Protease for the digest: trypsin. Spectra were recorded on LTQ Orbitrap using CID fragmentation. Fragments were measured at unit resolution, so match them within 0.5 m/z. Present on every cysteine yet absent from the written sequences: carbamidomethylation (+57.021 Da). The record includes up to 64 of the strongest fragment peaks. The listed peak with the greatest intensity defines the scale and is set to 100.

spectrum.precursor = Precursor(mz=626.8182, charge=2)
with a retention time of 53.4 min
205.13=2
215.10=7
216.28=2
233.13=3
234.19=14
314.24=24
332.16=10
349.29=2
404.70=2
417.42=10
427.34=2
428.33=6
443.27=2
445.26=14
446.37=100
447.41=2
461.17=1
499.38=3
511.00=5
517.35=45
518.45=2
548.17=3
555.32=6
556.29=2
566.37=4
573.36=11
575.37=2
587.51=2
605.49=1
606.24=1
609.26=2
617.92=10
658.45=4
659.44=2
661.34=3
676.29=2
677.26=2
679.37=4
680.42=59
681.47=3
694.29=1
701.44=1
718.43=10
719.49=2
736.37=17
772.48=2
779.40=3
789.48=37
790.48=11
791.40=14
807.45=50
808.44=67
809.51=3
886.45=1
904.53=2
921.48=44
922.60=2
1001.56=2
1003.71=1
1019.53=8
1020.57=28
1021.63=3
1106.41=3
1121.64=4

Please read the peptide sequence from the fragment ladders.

The precursor ion (m/z 626.8182, charge 2+) has a neutral mass of 1251.622 Da.

y series | from C-terminus | start H2O + H+ (19.018):
y2 234.19: +215.17 = tentatively K/Q + S, or N + T, order unknown
y3 349.29: +115.10 = D
y4 446.37: +97.08 = P
y5 517.35: +70.98 = A
y6 680.42: +163.07 = Y
y7 808.44: +128.02 = K/Q
y8 921.48: +113.04 = L/I
y9 1020.57: +99.09 = V
y10 1121.64: +101.07 = T
Last y ion to whole peptide (MH+): 130.99 = M

The b ions, taken from the N-terminus, build up from a proton (1.007):
b2 233.13: +232.12 = tentatively M + T, order unknown
b3 332.16: +99.03 = V
b4 445.26: +113.10 = L/I
b5 573.36: +128.10 = K/Q
b6 736.37: +163.01 = Y
b7 807.45: +71.08 = A
b9 1019.53: +212.08 = tentatively D + P, or L/I + V, order unknown
The last b ion falls 215.09 short of MH+ minus water, which corresponds to tentatively K/Q + S, or N + T, order unknown

What the steps support is MTVL(K/Q)YAPD(215.17 Da); they leave the rest open. Read L as L or I.

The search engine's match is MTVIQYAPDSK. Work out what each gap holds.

215.17 Da is SK, whose residues add up to 215.127.
Whole peptide: calculated 1251.617 Da, measured 1251.622.

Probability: 0.99
Identified fragments: 234.19 [y2], 349.29 [y3], 446.37 [y4], 517.35 [y5], 680.42 [y6], 808.44 [y7], 921.48 [y8], 1020.57 [y9], 511.00 [y9++], 1121.64 [y10], 233.13 [b2], 332.16 [b3], 445.26 [b4], 573.36 [b5], 736.37 [b6], 807.45 [b7], 1019.53 [b9], 499.38 [y5-H2O], 791.40 [y7-NH3], 215.10 [b2-H2O], 314.24 [b3-H2O], 555.32 [b5-H2O], 718.43 [b6-H2O], 789.48 [b7-H2O], 1001.56 [b9-H2O], 417.42 [a4], 779.40 [a7], 617.92 [precursor-H2O++], 447.41 [y4 13C], 518.45 [y5 13C], 681.47 [y6 13C], 719.49 [b6-H2O 13C], 790.48 [b7-H2O 13C], 809.51 [y7 13C], 922.60 [y8 13C], 1021.63 [y9 13C]